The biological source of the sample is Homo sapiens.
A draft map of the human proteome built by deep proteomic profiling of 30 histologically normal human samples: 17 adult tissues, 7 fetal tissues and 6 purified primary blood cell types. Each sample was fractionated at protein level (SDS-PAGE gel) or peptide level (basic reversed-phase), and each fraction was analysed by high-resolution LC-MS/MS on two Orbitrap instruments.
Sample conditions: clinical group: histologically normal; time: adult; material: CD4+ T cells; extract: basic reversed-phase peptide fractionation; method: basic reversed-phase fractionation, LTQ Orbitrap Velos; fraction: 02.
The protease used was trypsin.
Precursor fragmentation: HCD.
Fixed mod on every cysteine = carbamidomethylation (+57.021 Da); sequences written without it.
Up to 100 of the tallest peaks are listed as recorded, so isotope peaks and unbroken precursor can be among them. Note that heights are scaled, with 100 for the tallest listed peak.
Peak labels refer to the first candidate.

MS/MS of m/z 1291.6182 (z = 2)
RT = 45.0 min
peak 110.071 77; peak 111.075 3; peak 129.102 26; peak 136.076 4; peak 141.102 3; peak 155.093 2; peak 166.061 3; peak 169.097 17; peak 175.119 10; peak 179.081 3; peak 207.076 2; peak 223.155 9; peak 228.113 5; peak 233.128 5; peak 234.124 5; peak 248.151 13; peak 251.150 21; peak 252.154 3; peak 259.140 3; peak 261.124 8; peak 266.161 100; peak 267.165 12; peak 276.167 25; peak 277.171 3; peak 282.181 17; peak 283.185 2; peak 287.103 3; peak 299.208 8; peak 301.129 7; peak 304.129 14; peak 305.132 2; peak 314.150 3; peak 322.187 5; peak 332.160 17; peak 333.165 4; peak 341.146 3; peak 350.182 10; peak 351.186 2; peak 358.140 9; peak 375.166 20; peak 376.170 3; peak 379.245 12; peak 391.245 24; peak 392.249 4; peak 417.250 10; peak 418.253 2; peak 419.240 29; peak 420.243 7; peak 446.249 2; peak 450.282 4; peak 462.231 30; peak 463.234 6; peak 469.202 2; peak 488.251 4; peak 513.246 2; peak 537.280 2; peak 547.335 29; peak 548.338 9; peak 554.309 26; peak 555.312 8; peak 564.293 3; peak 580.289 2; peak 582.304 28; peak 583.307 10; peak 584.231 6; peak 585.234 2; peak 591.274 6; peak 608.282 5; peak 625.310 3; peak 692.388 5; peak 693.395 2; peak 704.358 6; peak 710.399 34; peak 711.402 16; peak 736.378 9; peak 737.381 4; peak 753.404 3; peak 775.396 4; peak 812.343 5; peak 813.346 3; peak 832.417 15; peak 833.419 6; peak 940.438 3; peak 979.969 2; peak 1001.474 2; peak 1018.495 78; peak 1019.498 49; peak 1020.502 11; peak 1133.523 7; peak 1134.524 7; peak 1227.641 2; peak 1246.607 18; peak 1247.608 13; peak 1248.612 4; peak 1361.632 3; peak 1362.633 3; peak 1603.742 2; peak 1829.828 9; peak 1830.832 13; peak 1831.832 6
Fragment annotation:
- y1, 175.119
- y2, 276.167
- y4, 462.231
- y5, 591.274
- y6, 704.358
- y7, 775.396
- y8, 832.417
- y9, 1018.495
- y10, 1133.523
- y11, 1246.607
- y12, 1361.632
- y14, 1603.742
- y16, 1829.828
- b1, 207.076
- b2, 304.129
- b3, 375.166
- b4, 488.251
- b5, 625.310
- b6, 753.404
- y2-17, 259.140
- y9-17, 1001.474
- b6-17, 736.378
- a1, 179.081
- int PAL, 282.181
- int ALH, 322.187
- int PEN, 341.146
- int LHK, 379.245
- int PALH, 419.240
- int ALHK, 450.282
- int PENQ, 469.202
- int PALHK, 547.335
- int PENQD, 584.231
- immonium H, 110.071
- immonium Y, 136.076
- immonium H 13C, 111.075
- y2 13C, 277.171
- int PAL 13C, 283.185
- b2 13C, 305.132
- b3 13C, 376.170
- int PALH 13C, 420.243
- y4 13C, 463.234
- int PALHK 13C, 548.338
- int PENQD 13C, 585.234
- b6-17 13C, 737.381
- y8 13C, 833.419
- y9 13C, 1019.498
- y9 13C2, 1020.502
- y10 13C, 1134.524
- y11 13C, 1247.608
- y11 13C2, 1248.612
- y12 13C, 1362.633
- y16 13C, 1830.832
- y16 13C2, 1831.832
ID: (carb)-YPALHKPENQDIDWGALEGETR
Probability: 0.99
Not ruled out: n/a
Molecular formula: C113H168N32O38 | Precursor mass error: +0.8 ppm | Explained intensity: 55% | Bonds covered: 18 of 21 | From protein: Plastin-2 (LCP1, P13796) | Precursor neutral mass: 2581.222 Da | Order not fixed by the main ion series: P7-E8, N9-Q10, G19-E20